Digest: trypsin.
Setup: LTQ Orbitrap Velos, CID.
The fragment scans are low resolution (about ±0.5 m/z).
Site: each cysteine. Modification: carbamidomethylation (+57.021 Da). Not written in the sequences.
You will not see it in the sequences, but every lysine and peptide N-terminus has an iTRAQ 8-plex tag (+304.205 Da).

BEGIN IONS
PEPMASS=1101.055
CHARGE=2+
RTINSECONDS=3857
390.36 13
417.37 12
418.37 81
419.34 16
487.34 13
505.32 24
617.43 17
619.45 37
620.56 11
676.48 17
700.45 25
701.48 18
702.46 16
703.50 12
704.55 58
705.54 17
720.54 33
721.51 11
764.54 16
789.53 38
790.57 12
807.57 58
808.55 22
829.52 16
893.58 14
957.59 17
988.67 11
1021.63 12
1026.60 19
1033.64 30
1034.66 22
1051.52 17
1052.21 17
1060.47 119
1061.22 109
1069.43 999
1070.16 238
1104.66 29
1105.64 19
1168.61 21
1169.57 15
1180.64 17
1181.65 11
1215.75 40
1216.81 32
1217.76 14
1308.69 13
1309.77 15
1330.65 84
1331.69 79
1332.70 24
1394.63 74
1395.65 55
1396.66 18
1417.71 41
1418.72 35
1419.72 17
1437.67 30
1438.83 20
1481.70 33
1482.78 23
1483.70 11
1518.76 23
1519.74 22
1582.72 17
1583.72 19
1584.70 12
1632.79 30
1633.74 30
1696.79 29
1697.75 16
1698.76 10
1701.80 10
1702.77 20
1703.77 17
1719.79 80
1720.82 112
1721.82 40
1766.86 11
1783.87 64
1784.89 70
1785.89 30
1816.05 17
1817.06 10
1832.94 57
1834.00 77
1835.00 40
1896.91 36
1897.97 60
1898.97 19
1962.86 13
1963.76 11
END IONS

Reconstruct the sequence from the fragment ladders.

The neutral mass is 2200.095 Da for the 2+ precursor at m/z 1101.055.

The y-ion series, read from the C-terminus, with a start of 19.018 (water plus a proton):
y(n) 617.43: +598.41 = a stretch of undetermined residues
y(n) 1168.61: +551.18 = a stretch of undetermined residues
y(n) 1394.63: +226.02 = tentatively E + P, or L/I + L/I, order unknown
y(n) 1481.70: +87.07 = S
y(n) 1696.79: +215.09 = tentatively N + T, or Q + S, order unknown
y(n) 1783.87: +87.08 = S
Difference between MH+ and the last y ion: 417.23 = L/I with the terminal +304.21

b-ion series, N-terminus onward, starting at 1.007 (a proton):
b1 418.37: +417.36 = L/I with the terminal +304.21
b2 505.32: +86.95 = S
b3 619.45: +114.13 = N
b4 720.54: +101.09 = T
b5 807.57: +87.03 = S
b7 1033.64: +226.07 = tentatively E + P, or L/I + L/I, order unknown
b8 1180.64: +147.00 = F
b9 1308.69: +128.05 = Q
b10 1437.67: +128.98 = E
b(n) 1784.89: +347.22 = a stretch of undetermined residues
b(n) 1897.97: +113.08 = L/I
MH+ - H2O - last b ion: 285.12 = tentatively E + R, or V + W, order unknown

Joining the ladders at b 1437.67 and y 617.43: 147.01 = maybe F, or M(+15.99)
Joining the ladders at b 1784.89 and y 617.43: 200.21 = tentatively A + E, or L/I + S, or T + V, order unknown

Partial sequence: LSNTS[226.07 Da]FQE[147.01 Da][200.21 Da]L[285.12 Da]. Any L could be I.

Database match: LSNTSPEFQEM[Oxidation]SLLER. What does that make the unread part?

- PE: calculated 226.095, observed 226.07
- M[Oxidation]: calculated 147.035, observed 147.01
- SL: calculated 200.116, observed 200.21
- ER: calculated 285.144, observed 285.12
Its calculated mass is 2200.099 Da, and the precursor gives 2200.095.

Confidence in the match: secure
Matched peaks: b1 418.37 | b1 isotope 419.34 | b2 505.32 | y5 617.43 | b3 619.45 | b3 isotope 620.56 | b4 720.54 | b4 isotope 721.51 | b5-H2O 789.53 | b5 807.57 | b5 isotope 808.55 | b7 1033.64 | b7 isotope 1034.66 | y9 1168.61 | y9 isotope 1169.57 | b8 1180.64 | b8 isotope 1181.65 | b9 1308.69 | y11 1394.63 | y11 isotope 1395.65 | b10 1437.67 | b10 isotope 1438.83 | y12 1481.70 | y12 isotope 1482.78 | y14 1696.79 | y14 isotope 1697.75 | y15 1783.87 | b13 1784.89 | b13 isotope 1785.89 | b14 1897.97 | b14 isotope 1898.97